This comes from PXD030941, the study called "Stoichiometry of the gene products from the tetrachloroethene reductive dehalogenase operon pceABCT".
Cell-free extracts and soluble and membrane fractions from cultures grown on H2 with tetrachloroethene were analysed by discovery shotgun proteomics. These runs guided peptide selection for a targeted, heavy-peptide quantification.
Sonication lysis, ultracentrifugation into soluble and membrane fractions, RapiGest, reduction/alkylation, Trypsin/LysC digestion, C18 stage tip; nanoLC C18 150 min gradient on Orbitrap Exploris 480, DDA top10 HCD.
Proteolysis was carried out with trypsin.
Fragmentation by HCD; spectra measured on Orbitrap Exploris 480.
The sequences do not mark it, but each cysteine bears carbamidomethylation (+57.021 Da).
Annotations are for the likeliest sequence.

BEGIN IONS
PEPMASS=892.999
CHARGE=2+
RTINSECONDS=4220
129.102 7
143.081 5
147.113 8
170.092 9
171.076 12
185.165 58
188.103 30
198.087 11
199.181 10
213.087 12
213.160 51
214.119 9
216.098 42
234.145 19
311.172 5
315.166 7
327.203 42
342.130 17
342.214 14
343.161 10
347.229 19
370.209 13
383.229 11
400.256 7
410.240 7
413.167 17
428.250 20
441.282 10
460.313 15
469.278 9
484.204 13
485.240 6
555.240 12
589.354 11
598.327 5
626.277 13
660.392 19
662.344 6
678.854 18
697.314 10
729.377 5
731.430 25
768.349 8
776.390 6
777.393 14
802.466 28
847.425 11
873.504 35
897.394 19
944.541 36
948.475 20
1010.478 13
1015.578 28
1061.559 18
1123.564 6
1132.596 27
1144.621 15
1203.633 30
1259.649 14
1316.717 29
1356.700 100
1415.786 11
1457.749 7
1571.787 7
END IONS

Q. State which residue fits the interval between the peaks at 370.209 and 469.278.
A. The gap amounts to 99.069; the matching residue is valine (V) at residue mass 99.068.

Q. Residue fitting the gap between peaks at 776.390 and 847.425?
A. A residue mass of 71.037, that of alanine (A), matches the observed gap of 71.035.

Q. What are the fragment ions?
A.
| m/z | ion |
|---|---|
| 342.214 | a5 |
| 370.209 | b5 |
| 441.282 | a6 |
| 469.278 | b6 |
| 662.344 | y6 |
| 776.390 | y7 |
| 847.425 | y8 |
| 948.475 | y9 |
| 1061.559 | y10 |
| 1132.596 | y11 |
| 1203.633 | y12 |
| 1316.717 | y13 |
| 1415.786 | y14 |

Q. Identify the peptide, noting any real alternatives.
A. {"AGAGLVLAALTANGTSEIR": 0.99}
Probably co-isolated: LVNTPDEAAAAAAEILSK [z=2] - y1 147.113, b2 213.160, y2 234.145, b3 327.203, y3 347.229, b4 428.250, y4 460.313, y5 589.354, y6 660.392, y7 731.430, y8 802.466, y9 873.504, y10 944.541, y11 1015.578, y12 1144.621, y13 1259.649, y14 1356.700, y15 1457.749, y16 1571.787